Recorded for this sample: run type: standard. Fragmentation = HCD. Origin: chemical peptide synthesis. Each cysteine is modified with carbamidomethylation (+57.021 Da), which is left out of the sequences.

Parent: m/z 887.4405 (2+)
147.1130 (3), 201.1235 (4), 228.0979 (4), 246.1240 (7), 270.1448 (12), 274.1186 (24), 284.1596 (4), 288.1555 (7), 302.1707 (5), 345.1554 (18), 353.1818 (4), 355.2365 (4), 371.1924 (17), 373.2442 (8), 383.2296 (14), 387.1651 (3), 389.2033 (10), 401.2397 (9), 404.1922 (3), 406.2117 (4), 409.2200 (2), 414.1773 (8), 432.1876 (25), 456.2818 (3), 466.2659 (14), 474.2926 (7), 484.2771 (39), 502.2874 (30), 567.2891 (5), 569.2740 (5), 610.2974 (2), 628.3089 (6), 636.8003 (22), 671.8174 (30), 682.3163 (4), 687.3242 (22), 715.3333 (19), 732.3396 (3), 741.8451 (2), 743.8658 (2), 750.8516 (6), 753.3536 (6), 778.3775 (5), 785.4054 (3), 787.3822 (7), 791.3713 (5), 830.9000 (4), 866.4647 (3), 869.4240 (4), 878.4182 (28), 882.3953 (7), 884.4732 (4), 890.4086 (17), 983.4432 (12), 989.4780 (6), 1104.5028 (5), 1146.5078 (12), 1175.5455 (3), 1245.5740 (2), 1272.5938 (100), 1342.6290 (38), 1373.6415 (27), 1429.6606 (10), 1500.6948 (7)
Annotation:
- y(1), 147.1130
- y(3), 406.2117
- y(4), 569.2740
- y(5), 732.3396
- y(7), 890.4086
- y(8), 989.4780
- y(9), 1104.5028
- y(10), 1175.5455
- y(11), 1272.5938
- y(11)^2, 636.8003
- y(12), 1373.6415
- y(12)^2, 687.3242
- y(13)^2, 743.8658
- y(14)^2, 787.3822
- y(15)^2, 830.9000
- b(2), 201.1235
- b(3), 288.1555
- b(4), 401.2397
- b(5), 502.2874
- b(8), 785.4054
- b(9), 884.4732
- y(14)-H2O^2, 778.3775
- b(3)-H2O, 270.1448
- b(4)-H2O, 383.2296
- b(5)-H2O, 484.2771
- b(9)-H2O, 866.4647
- a(4), 373.2442
- a(5), 474.2926
- int(SIT-H2O), 284.1596
- int(SIT), 302.1707
- int(SSIT), 389.2033
Proposed peptide: ISSITPADVGTYYCVK - 99%
PTMs: only the fixed ones
Chemical formula: C79H124N18O26S
Precursor error: +0.5 ppm
Explained intensity: 53%
Cleavages seen: 13 of 15
Observed mass: 1772.866 Da
Order not fixed by the main ion series: G10-T11, C14-V15